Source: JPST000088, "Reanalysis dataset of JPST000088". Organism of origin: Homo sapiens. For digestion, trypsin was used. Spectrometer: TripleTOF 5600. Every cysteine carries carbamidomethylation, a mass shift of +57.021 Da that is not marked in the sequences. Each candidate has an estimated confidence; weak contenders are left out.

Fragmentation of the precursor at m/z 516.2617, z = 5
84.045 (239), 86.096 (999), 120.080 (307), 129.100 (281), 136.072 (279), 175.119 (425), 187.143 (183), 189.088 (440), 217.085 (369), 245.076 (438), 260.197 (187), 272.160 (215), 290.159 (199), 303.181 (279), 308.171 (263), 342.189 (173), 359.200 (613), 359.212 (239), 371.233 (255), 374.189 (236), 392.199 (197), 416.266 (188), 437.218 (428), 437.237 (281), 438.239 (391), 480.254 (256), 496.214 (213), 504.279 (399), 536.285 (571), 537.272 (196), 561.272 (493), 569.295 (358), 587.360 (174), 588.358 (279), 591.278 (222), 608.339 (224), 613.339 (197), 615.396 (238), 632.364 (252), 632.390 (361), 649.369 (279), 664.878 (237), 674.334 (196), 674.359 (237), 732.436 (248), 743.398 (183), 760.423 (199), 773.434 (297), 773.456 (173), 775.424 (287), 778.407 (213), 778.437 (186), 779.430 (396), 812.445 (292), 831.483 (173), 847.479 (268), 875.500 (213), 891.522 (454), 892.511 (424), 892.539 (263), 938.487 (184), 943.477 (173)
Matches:
- HGLEVIYMIEPIDEYCVQQLK: very likely
Theoretical neutral mass: 2576.2655 Da
Error: +2.6 ppm
Explained intensity: 25%
Bond coverage: 10 of 20
Source protein: Heat shock protein HSP 90-alpha (HSP90AA1, P07900)
Taxon: Homo sapiens
Order not fixed by the main ion series: H1-L3, I9-E14, V17-Q19, L20-K21
Labelled peaks:
* 260.197 = y2
* 615.396 = y5
* 775.424 = y6
* 938.487 = y7
* 308.171 = b3
* 437.218 = b4
* 536.285 = b5
* 649.369 = b6
* 812.445 = b7
* 943.477 = b8
* 371.233 = y3-NH3
* 290.159 = b3-H2O
* 84.045 = imm. E-H2O
* 86.096 = imm. L/I